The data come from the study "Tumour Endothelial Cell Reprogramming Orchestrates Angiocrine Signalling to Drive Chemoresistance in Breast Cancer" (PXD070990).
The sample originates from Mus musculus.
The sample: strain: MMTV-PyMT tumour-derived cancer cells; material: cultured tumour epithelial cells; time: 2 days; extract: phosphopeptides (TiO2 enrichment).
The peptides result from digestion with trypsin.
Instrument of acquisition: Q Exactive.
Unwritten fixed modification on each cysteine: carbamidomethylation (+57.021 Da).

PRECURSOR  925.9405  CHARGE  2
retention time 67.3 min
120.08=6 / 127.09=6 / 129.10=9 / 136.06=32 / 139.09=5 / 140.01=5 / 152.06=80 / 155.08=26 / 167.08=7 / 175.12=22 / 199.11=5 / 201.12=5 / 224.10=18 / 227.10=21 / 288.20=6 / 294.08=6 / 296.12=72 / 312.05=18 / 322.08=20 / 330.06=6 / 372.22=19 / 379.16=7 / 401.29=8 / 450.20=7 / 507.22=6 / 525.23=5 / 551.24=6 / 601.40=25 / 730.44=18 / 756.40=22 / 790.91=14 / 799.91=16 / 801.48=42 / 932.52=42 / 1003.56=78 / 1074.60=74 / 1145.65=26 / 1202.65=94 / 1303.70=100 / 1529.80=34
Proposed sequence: GPS(ph)PETGAAAMAESIIIR (high)
Elemental formula: C75H128N21O29PS
Calculated mass: 1849.8645 Da
Mass error: +1.0 ppm
Explained intensity: 69%
Protein match: Nuclear protein localization protein 4 homolog (Nploc4, A0A991EQV5)
Protein positions: 34-51
Species: Mus musculus
Neutral mass: 1849.866 Da
Order taken from the database: G1-P2, P4-E5, G7-A8, S14-I15
Ions assigned: 1303.70 y13 | 1202.65 y12 | 1003.56 y9 | 1074.60 y10 | 932.52 y8 | 801.48 y7 | 1529.80 y15 | 155.08 b2 | 601.40 y5 | 756.40 y15-H2O²⁺ | 175.12 y1 | 227.10 int. PE | 322.08 b3 | 730.44 y6 | 224.10 b3-H3PO4 | 799.91 y16-H3PO4²⁺ | 401.29 y3 | 450.20 b5-H3PO4 | 551.24 b6-H3PO4 | 127.09 a2 | 294.08 a3 | 288.20 y2 | 201.12 int. SI | 199.11 int. PE-CO